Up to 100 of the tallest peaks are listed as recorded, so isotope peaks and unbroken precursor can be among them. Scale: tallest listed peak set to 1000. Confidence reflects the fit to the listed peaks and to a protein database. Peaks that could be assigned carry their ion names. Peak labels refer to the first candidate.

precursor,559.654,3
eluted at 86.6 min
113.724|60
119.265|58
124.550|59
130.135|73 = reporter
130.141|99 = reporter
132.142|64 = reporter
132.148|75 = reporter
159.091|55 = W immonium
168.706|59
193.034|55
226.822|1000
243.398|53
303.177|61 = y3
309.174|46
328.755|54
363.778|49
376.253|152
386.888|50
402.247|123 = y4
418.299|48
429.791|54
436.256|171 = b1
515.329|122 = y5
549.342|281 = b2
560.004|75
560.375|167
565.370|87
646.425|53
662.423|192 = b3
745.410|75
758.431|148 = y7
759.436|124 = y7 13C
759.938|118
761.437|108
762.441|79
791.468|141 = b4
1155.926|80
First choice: (+304.21)-MLLEQGWLVGAR - confident
PTMs: a TMTpro tag on the N-terminus
Bonds covered: 8 of 11
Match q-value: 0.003
Precursor neutral mass: 1675.940 Da
Residues whose order the peaks leave open: G6-W7, G10-R12

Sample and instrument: The digest was prepared with trypsin. MS used: Orbitrap Fusion Lumos.